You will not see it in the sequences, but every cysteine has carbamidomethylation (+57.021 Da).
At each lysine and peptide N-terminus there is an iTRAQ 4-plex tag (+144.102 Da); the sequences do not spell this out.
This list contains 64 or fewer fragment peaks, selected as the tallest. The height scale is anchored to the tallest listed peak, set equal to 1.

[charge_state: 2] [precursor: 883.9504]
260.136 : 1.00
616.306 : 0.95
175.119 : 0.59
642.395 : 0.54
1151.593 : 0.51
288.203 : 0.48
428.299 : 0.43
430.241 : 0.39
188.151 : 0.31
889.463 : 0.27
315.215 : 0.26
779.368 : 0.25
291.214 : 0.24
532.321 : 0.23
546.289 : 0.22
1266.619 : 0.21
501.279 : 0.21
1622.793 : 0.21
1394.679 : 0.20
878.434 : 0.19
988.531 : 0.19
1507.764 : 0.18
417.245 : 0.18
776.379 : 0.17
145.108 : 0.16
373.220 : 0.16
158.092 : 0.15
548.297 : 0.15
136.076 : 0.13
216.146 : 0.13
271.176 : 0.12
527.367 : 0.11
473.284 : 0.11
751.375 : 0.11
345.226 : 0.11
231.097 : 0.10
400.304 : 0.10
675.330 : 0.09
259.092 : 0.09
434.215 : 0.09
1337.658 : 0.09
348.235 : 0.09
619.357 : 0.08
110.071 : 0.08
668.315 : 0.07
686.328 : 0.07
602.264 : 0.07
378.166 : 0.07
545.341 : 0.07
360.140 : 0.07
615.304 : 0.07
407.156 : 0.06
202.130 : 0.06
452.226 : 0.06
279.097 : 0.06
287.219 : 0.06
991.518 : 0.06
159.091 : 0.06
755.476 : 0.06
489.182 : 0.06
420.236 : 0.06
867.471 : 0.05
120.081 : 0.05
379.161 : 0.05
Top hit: DLGADYVLTEEELR [99%]
PTMs: only the fixed ones
Calculated monoisotopic mass: 1765.8856 Da
Precursor mass error: +0.4 ppm
Explained intensity: 67%
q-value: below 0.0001
Protein match: Enoyl-[acyl-carrier-protein] reductase, mitochondrial (Mecr, Q9DCS3)
Position in protein: 230-243
Taxon: Mus musculus
Measured neutral mass: 1765.886 Da
Order not fixed by the main ion series: none
Labelled peaks: 175.119 -> y1 +R | 288.203 -> y2 +L | 417.245 -> y3 +E | 546.289 -> y4 +E | 675.330 -> y5 +E | 776.379 -> y6 +T | 889.463 -> y7 +L | 988.531 -> y8 +V | 1151.593 -> y9 +Y | 1266.619 -> y10 +D | 1337.658 -> y11 +A | 1394.679 -> y12 +G | 1507.764 -> y13 +L | 260.136 -> b1 +D | 373.220 -> b2 +L | 430.241 -> b3 +G | 501.279 -> b4 +A | 616.306 -> b5 +D | 779.368 -> b6 +Y | 878.434 -> b7 +V | 991.518 -> b8 +L | 158.092 -> y1-NH3 | 271.176 -> y2-NH3 | 345.226 -> a2 | 473.284 -> a4 | 751.375 -> a6 | 231.097 -> int. TE | 259.092 -> int. EE | 279.097 -> int. DY | 360.140 -> int. TEE | 378.166 -> int. DYV | 407.156 -> int. GADY | 489.182 -> int. TEEE | 136.076 -> Y immonium | 145.108 -> intact tag

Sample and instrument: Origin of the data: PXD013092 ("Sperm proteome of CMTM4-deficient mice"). Sample source (organism): Mus musculus. Sample conditions: material: sperm; itraq mix: Cmtm4 knockout and wild type. The protease here was trypsin. For these measurements the instrument was Q Exactive.